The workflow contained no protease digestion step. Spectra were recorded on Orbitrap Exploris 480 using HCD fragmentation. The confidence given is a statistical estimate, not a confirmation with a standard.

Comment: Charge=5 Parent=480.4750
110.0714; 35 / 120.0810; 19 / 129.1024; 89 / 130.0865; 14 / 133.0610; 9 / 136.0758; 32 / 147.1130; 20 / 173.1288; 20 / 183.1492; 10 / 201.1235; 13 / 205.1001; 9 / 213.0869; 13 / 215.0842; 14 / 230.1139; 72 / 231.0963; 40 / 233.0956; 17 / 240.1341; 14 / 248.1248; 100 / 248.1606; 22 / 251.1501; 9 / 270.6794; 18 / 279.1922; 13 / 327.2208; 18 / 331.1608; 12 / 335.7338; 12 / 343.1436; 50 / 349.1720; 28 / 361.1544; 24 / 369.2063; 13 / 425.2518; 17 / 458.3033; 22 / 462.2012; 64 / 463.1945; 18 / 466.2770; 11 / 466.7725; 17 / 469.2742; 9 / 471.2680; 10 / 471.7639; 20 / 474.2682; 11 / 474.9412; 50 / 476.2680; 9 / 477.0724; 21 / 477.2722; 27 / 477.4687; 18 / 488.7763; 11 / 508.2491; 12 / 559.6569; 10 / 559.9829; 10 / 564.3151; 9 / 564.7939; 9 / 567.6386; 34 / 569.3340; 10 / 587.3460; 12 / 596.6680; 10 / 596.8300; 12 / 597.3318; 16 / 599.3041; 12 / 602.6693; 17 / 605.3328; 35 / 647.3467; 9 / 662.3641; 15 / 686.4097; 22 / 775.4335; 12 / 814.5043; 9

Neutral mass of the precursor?
The m/z less the proton mass (1.00728), all multiplied by 5, is 2397.339 Da.

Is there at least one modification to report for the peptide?
No reportable modification.

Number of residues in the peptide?
20 amino acid residues.

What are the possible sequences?
1. KQKSILYDERSVHKVEPITK (confident)

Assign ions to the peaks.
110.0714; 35 H immonium / 120.0810; 19 b2-H2O²⁺ / 129.1024; 89 y1-H2O / 130.0865; 14 y1-NH3 / 133.0610; 9 none / 136.0758; 32 Y immonium / 147.1130; 20 y1 / 173.1288; 20 none / 183.1492; 10 none / 201.1235; 13 none / 205.1001; 9 none / 213.0869; 13 none / 215.0842; 14 none / 230.1139; 72 none / 231.0963; 40 none / 233.0956; 17 none / 240.1341; 14 b2-NH3 / 248.1248; 100 none / 248.1606; 22 y2 / 251.1501; 9 none / 270.6794; 18 none / 279.1922; 13 none / 327.2208; 18 none / 331.1608; 12 none / 335.7338; 12 none / 343.1436; 50 none / 349.1720; 28 none / 361.1544; 24 none / 369.2063; 13 none / 425.2518; 17 none / 458.3033; 22 none / 462.2012; 64 none / 463.1945; 18 none / 466.2770; 11 none / 466.7725; 17 none / 469.2742; 9 none / 471.2680; 10 none / 471.7639; 20 none / 474.2682; 11 none / 474.9412; 50 y12³⁺ / 476.2680; 9 none / 477.0724; 21 parent-NH3⁵⁺ / 477.2722; 27 int(SILY) / 477.4687; 18 none / 488.7763; 11 b8²⁺ / 508.2491; 12 none / 559.6569; 10 none / 559.9829; 10 none / 564.3151; 9 none / 564.7939; 9 none / 567.6386; 34 y14³⁺ / 569.3340; 10 y10²⁺ / 587.3460; 12 y5 / 596.6680; 10 none / 596.8300; 12 none / 597.3318; 16 none / 599.3041; 12 none / 602.6693; 17 none / 605.3328; 35 y15³⁺ / 647.3467; 9 none / 662.3641; 15 none / 686.4097; 22 y6 / 775.4335; 12 none / 814.5043; 9 y7

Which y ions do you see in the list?
y1, y2, y5, y6, y7, y10, y12, y14 and y15.